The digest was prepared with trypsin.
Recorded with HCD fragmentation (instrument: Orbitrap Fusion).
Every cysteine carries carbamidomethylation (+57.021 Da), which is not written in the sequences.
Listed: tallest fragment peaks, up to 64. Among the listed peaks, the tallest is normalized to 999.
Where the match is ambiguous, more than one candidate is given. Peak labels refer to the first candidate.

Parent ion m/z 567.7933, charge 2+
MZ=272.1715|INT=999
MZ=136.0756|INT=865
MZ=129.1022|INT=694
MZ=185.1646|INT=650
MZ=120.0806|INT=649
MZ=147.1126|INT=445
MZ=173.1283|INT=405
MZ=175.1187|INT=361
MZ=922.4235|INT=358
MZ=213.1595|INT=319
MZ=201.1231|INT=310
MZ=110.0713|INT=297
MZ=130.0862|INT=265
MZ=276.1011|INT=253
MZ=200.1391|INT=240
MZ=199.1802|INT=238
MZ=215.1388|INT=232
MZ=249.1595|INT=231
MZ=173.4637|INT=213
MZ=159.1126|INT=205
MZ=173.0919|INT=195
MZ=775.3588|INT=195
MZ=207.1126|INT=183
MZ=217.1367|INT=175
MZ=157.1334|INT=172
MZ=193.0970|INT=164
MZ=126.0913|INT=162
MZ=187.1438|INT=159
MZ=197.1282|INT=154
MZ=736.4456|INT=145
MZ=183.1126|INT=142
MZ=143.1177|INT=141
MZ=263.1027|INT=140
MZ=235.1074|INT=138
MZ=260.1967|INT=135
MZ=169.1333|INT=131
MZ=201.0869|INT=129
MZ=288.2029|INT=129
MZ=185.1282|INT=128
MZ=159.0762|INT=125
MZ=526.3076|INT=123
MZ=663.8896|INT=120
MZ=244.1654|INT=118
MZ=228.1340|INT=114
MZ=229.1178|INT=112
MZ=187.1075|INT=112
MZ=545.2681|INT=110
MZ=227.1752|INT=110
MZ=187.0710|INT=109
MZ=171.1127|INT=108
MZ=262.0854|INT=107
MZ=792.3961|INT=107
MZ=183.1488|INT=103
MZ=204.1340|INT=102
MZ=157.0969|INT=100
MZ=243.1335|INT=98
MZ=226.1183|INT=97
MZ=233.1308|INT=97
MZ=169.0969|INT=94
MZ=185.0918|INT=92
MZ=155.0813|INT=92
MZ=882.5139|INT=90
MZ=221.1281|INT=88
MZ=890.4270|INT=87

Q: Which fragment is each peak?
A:
  120.0806 immonium F
  175.1187 y1
  185.1646 a2
  213.1595 b2
  272.1715 y2
  545.2681 y5
  775.3588 y7
  922.4235 y8

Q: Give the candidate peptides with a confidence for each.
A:
* IVFTEGTDPR (firm)

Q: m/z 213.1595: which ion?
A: m/z: 213.1595 | Ion: b2 | Description: the first 2 residues (IV), charge 1+

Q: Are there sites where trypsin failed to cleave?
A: It has none.

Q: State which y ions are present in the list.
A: y1, y2, y5, y7 and y8.